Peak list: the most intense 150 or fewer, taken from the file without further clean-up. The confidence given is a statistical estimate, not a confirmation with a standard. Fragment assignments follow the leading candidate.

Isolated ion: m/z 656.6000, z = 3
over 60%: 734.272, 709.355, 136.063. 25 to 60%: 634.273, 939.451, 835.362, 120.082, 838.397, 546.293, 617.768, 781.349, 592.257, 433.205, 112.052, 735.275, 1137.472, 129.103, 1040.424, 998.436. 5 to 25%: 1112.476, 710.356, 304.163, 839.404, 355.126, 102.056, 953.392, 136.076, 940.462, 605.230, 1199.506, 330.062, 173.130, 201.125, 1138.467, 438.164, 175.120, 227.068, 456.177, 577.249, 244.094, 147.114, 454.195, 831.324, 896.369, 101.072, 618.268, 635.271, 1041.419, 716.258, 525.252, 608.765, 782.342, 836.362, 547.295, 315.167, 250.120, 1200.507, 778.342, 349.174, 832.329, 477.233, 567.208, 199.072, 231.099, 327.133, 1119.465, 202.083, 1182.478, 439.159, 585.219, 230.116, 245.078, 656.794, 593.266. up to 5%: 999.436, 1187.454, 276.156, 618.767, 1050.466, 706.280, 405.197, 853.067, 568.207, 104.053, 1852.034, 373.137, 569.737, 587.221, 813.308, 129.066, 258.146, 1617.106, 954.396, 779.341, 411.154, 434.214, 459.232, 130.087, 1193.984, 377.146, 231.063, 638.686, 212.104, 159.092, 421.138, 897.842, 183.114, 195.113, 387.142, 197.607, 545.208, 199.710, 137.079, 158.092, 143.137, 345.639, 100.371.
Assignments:
147.11  y1 +K
276.16  y2 +E
405.20  y3 +E
577.25  y5 +GD
634.27  y6 +G
781.35  y7 +F
896.37  y8 +D
953.39  y9 +G
1040.42  y10 +S
1137.47  y11 +P
617.77  y12²⁺ +P
605.23  b5
734.27  b6 +E
831.32  b7 +P
1187.45  b11
129.10  y1-H2O
130.09  y1-NH3
258.15  y2-H2O
1119.47  y11-H2O
608.77  y12-H2O²⁺
587.22  b5-H2O
716.26  b6-H2O
813.31  b7-H2O
456.18  b8-NH3²⁺
706.28  a6
377.15  internal-GDFG
454.20  internal-PPSGD
102.06  immonium E
104.05  immonium M
120.08  immonium F
618.27  y12²⁺ 13C
618.77  y12²⁺ 13C2
635.27  y6 13C
735.28  b6 13C
832.33  b7 13C
954.40  y9 13C
1041.42  y10 13C
1138.47  y11 13C
Possible peptides:
* KN(deam)DMDEPPSGDFGGDEEK (0.99)
Molecular formula: C80H118N20O36S | Monoisotopic mass: 1966.7738 Da | Mass error: +2.2 ppm | Intensity explained: 39% | Protein match: Chromodomain-helicase-DNA-binding protein 4 (CHD4, Q14839) | Location: 577-594 | Measured neutral mass: 1966.778 Da | Order not fixed by the main ion series: K1-D5, G14-D15

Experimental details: Species sampled: Homo sapiens. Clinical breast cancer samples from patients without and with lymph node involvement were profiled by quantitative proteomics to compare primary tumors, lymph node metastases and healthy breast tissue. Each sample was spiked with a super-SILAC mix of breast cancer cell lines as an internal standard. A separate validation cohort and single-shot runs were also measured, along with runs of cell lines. The sample: strain: HMEC; material: cell line. The sample was digested using trypsin. Fragmentation used: HCD.